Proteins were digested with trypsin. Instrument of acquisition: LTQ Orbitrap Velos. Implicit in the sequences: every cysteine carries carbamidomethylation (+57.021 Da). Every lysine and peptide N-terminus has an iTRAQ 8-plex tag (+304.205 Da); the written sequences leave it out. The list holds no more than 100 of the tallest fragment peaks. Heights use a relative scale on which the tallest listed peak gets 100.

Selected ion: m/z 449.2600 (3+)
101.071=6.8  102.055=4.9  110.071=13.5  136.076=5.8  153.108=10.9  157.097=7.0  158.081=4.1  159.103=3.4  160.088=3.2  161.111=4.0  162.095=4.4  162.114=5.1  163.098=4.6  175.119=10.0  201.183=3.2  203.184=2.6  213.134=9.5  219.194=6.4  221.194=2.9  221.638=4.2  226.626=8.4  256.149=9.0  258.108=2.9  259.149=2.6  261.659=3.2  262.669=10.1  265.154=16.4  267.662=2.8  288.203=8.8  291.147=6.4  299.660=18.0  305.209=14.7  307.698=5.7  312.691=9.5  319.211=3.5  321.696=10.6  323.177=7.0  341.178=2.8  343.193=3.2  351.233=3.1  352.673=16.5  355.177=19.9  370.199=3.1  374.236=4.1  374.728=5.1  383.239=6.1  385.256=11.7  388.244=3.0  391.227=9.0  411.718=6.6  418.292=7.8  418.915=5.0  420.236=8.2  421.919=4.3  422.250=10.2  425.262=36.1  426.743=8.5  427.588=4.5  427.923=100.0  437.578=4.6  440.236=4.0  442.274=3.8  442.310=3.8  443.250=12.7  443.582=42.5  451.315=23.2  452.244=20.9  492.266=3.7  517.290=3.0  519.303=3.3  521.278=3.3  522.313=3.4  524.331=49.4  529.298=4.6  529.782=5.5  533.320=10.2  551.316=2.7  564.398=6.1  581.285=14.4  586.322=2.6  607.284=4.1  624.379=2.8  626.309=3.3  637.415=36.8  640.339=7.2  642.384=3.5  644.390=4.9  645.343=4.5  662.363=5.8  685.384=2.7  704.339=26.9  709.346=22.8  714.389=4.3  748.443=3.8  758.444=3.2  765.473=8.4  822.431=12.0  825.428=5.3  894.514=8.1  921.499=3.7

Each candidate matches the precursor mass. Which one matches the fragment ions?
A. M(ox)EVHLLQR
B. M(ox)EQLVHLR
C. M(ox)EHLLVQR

The peptide is M(ox)EQLVHLR (B). The b and y ion matches total 7 for A, 18 for B and 7 for C.

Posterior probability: 99%
What each peak is: 101.071 -> imm. Q | 102.055 -> imm. E | 110.071 -> imm. H | 175.119 -> y(1) | 213.134 -> y(3)^2 | 262.669 -> y(4)^2 | 288.203 -> y(2) | 319.211 -> y(5)^2 | 374.728 -> y(6)-17^2 | 383.239 -> y(6)^2 | 425.262 -> y(3) | 427.923 -> prec-64^3 | 443.250 -> prec-18^3 | 443.582 -> prec-17^3 | 452.244 -> b(1) | 517.290 -> b(2)-64 | 521.278 -> b(6)-17^2 | 524.331 -> y(4) | 529.782 -> b(6)^2 | 581.285 -> b(2) | 586.322 -> b(7)^2 | 637.415 -> y(5) | 709.346 -> b(3) | 748.443 -> y(6)-17 | 765.473 -> y(6) | 822.431 -> b(4) | 894.514 -> y(7) | 921.499 -> b(5)